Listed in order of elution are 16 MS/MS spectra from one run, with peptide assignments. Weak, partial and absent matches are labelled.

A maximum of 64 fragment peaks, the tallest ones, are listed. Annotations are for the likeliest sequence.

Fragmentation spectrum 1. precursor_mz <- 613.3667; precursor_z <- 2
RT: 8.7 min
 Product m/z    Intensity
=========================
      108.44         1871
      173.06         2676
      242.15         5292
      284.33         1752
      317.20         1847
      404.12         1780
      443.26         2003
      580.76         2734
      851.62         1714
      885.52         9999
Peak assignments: 885.52 (y7); 443.26 (y7++); 242.15 (b2 +LQ)
Leading candidate: LQVPEKDIKR (possible, 60%)

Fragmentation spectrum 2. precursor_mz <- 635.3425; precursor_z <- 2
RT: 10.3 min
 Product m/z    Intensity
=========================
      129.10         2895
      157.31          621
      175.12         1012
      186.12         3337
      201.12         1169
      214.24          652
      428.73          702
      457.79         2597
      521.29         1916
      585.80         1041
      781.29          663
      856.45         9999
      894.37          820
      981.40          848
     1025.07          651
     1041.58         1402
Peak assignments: 175.12 (y1 +R); 856.45 (y7); 428.73 (y7++); 1041.58 (y9 +GK); 521.29 (y9++); 201.12 (a2); 186.12 (int(GK))
Leading candidate: VEGKPNDLIER (probable, 90%)
Modifications: none
Calculated mass: 1268.6725 Da
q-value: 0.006
Residues whose order the peaks leave open: V1-E2, G3-K4, P5-E10

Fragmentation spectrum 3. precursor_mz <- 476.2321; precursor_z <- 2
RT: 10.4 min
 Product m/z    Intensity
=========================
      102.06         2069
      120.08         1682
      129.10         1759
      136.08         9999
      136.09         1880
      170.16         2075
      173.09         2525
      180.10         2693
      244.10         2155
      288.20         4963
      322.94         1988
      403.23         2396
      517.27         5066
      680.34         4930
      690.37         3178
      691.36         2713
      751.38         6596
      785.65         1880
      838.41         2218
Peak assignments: 288.20 (y2 +LR); 403.23 (y3 +D); 517.27 (y4 +N); 680.34 (y5 +Y); 751.38 (y6 +A); 102.06 (a1); 173.09 (a2); 136.08 (immonium Y)
Leading candidate: EAAYNDLR (confident, 99%)
Modifications: none
Calculated mass: 950.4458 Da
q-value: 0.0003
Residues whose order the peaks leave open: E1-A2, L7-R8

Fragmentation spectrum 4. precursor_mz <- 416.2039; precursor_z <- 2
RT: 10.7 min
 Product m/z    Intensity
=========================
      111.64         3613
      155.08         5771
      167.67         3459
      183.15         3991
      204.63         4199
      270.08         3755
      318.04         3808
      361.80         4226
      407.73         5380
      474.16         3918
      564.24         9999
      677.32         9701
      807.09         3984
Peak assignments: 564.24 (y4); 677.32 (y5 +I); 155.08 (b2 +GP)
Leading candidate: GPIEEMR (probable, 90%)
Modifications: none
Calculated mass: 830.3956 Da
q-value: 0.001
Residues whose order the peaks leave open: G1-P2, E4-R7

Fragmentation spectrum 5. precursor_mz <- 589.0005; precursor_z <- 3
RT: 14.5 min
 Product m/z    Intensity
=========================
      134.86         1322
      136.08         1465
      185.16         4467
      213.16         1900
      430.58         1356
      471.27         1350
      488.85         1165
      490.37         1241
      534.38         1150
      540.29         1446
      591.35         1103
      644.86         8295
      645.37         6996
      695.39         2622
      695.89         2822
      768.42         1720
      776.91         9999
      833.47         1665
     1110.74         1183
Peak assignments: 471.27 (y9++); 644.86 (y12++ +PIH); 695.39 (y13++ +T); 776.91 (y14++ +Y); 833.47 (y15++ +I); 213.16 (b2 +VI); 768.42 (y14-NH3++); 185.16 (a2); 136.08 (immonium Y); 695.89 (y13++ 13C)
Leading candidate: VIYTPIHGSGNVPVRR (probable, 90%)
Modifications: none
Calculated mass: 1763.9795 Da
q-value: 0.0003
Residues whose order the peaks leave open: P5-H7, G8-R16

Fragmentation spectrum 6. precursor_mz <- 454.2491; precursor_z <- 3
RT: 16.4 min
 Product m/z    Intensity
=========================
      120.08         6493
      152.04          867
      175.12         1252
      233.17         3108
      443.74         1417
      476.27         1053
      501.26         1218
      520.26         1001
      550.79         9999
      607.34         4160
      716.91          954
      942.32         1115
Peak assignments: 175.12 (y1 +R); 443.74 (y8++); 501.26 (y9++ +D); 550.79 (y10++ +V); 607.34 (y11++ +L); 233.17 (a2); 120.08 (immonium F)
Leading candidate: FLVDRDGNVVAR (probable, 90%)
Modifications: none
Calculated mass: 1359.7259 Da
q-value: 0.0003
Residues whose order the peaks leave open: R5-A11

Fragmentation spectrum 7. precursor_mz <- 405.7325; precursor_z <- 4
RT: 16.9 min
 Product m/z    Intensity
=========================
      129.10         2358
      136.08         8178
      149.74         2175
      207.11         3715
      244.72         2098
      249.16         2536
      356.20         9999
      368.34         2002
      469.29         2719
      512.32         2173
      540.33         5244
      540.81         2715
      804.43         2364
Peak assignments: 804.43 (y7); 540.81 (y9++ +YI); 356.20 (b3 +RQA); 469.29 (b4 +L); 540.33 (b5 +A); 129.10 (y1-H2O); 136.08 (immonium Y)
Leading candidate: RQALAYITKDDVVK (probable, 90%)
Modifications: none
Calculated mass: 1618.9043 Da
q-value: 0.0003
Residues whose order the peaks leave open: R1-A3, Y6-I7, T8-K14

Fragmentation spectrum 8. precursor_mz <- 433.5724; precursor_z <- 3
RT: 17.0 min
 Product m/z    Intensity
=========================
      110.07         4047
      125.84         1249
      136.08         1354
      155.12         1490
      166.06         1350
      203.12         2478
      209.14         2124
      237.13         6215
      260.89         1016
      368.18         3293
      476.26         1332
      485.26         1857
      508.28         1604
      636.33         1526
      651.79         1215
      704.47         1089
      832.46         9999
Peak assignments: 508.28 (y4); 832.46 (y7 +PVQ); 485.26 (y8++ +H); 203.12 (a2); 209.14 (int(VH-CO)); 237.13 (int(VH)); 368.18 (int(MVH)); 110.07 (immonium H); 136.08 (immonium Y)
Leading candidate: VMVHPVQYGLR (probable, 90%)
Modifications: none
Calculated mass: 1297.6965 Da
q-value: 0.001
Residues whose order the peaks leave open: V1-V3, P5-Q7, Y8-R11

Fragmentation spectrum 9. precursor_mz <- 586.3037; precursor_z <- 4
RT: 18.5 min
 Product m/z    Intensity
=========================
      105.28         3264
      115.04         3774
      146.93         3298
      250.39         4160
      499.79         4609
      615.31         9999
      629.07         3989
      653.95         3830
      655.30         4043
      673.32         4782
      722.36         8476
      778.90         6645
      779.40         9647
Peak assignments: 615.31 (y11++); 722.36 (y13++ +VD); 778.90 (y14++ +I); 673.32 (b6); 499.79 (b9++ +IIV); 655.30 (b6-H2O); 779.40 (y14++ 13C)
Leading candidate: VDKDNTIIVDGQGDRAIVEER (probable, 90%)
Modifications: none
Calculated mass: 2341.1874 Da
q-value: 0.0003
Residues whose order the peaks leave open: V1-T6, G11-R21

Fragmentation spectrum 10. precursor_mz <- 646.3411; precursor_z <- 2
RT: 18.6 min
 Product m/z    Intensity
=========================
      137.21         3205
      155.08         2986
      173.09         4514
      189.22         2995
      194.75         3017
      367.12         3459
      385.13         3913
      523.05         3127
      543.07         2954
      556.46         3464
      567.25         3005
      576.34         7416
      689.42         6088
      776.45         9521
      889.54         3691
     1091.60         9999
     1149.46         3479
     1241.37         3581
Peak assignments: 576.34 (y6); 689.42 (y7 +L); 776.45 (y8 +S); 889.54 (y9 +L); 1091.60 (y11 +SD); 173.09 (a2)
Leading candidate: EASDLSLTVAGTK (probable, 90%)
Modifications: none
Calculated mass: 1290.6667 Da
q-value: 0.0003
Residues whose order the peaks leave open: E1-A2, S3-D4, T8-K13

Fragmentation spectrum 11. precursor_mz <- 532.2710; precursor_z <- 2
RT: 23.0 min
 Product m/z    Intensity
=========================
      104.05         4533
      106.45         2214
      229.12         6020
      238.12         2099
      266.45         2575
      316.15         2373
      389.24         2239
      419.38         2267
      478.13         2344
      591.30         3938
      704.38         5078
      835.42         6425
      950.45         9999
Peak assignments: 389.24 (y3 +IEK); 591.30 (y5 +SD); 704.38 (y6 +I); 835.42 (y7 +M); 950.45 (y8 +D); 229.12 (b2 +ID); 104.05 (immonium M)
Leading candidate: IDMISDIEK (confident, 99%)
Modifications: none
Calculated mass: 1062.5267 Da
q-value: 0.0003
Residues whose order the peaks leave open: S5-D6, I7-K9

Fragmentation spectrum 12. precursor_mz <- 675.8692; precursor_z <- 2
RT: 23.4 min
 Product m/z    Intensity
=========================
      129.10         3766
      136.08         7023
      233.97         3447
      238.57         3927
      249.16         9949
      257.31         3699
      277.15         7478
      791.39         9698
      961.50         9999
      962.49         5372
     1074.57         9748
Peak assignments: 791.39 (y8); 961.50 (y10 +GI); 1074.57 (y11 +I); 277.15 (b2 +YI); 129.10 (y1-H2O); 249.16 (a2); 136.08 (immonium Y)
Leading candidate: YIIGIDAGTSNVK (probable, 90%)
Modifications: none
Calculated mass: 1349.7191 Da
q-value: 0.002
Residues whose order the peaks leave open: Y1-I2, G4-I5, D6-K13

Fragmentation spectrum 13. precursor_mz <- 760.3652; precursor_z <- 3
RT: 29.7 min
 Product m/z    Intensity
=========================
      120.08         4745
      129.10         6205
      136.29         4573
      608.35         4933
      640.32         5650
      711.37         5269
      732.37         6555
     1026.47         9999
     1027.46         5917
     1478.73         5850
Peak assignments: 640.32 (b6); 711.37 (b7 +A); 1026.47 (b10 +EAD); 129.10 (y1-H2O); 120.08 (immonium F)
Leading candidate: HFNAGIAEADLM[+15.9949]GMSAGLATTGK (unlikely, 30%); or HFNAGIAEADLMGM[+15.9949]SAGLATTGK (unlikely, 30%)
Positional isomers that this scan does not fully resolve.

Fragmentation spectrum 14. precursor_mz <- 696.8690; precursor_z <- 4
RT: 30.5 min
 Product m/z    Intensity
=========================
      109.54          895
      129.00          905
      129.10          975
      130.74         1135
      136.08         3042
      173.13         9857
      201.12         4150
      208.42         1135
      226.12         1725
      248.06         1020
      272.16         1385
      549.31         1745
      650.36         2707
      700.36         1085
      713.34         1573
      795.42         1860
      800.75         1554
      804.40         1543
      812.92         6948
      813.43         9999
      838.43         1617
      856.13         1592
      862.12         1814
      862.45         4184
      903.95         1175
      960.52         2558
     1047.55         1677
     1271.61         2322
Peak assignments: 549.31 (y4); 650.36 (y5 +T); 813.43 (y6 +Y); 1271.61 (y10); 700.36 (y11++ +K); 812.92 (y13++ +PQ); 800.75 (y20+++); 838.43 (y21+++ +L); 862.12 (y22+++ +A); 201.12 (b2 +SI); 272.16 (b3 +A); 1047.55 (b10); 795.42 (y6-H2O); 804.40 (y13-NH3++); 173.13 (a2); 226.12 (int(PQ)); 136.08 (immonium Y); 862.45 (y22+++ 13C)
Leading candidate: SIALGKEQYGIPQKEETVYTNFIR (probable, 90%)
Modifications: none
Calculated mass: 2783.4494 Da
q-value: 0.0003
Residues whose order the peaks leave open: S1-I2, G5-G10, P12-Q13, E15-V18, N21-R24

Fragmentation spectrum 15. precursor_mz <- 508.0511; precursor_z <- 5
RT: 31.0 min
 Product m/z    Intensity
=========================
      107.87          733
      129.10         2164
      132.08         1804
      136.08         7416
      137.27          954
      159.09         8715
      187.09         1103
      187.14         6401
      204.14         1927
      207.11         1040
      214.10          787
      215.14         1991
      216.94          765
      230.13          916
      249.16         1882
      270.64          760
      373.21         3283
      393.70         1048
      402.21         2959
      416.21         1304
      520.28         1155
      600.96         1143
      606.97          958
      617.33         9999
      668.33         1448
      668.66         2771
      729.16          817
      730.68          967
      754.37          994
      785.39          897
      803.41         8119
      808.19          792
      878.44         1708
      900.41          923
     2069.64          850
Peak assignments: 204.14 (y2 +GK); 416.21 (y4 +PD); 878.44 (y8); 668.33 (y16+++); 129.10 (y1-H2O); 249.16 (a2); 136.08 (immonium Y); 159.09 (immonium W); 668.66 (y16+++ 13C)
Leading candidate: IYAWWQEKDYFKPEVHPDGK (possible, 60%)

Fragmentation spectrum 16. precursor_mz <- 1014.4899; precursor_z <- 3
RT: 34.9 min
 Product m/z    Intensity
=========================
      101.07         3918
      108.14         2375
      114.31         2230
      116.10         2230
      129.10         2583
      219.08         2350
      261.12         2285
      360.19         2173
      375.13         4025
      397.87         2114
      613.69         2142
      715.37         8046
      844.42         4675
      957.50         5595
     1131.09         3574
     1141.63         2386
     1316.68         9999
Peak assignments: 715.37 (y7); 844.42 (y8 +E); 957.50 (y9 +I); 1316.68 (y12 +PYV); 1131.09 (y20++); 375.13 (b3 +DMQ); 219.08 (a2); 261.12 (int(PY)); 360.19 (int(PYV)); 101.07 (immonium Q)
Leading candidate: DMQYQDPVTNEKYLPYVIEPSLGADR (possible, 60%)

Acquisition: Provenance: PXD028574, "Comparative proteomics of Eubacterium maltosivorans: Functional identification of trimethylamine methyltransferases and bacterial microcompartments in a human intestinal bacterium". Sample species: Eubacterium maltosivorans. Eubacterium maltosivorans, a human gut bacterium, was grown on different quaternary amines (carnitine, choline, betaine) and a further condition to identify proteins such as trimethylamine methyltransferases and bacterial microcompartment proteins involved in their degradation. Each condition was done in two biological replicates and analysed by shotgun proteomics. The protease used was trypsin. Instrument: Orbitrap Exploris 480; fragmentation: HCD.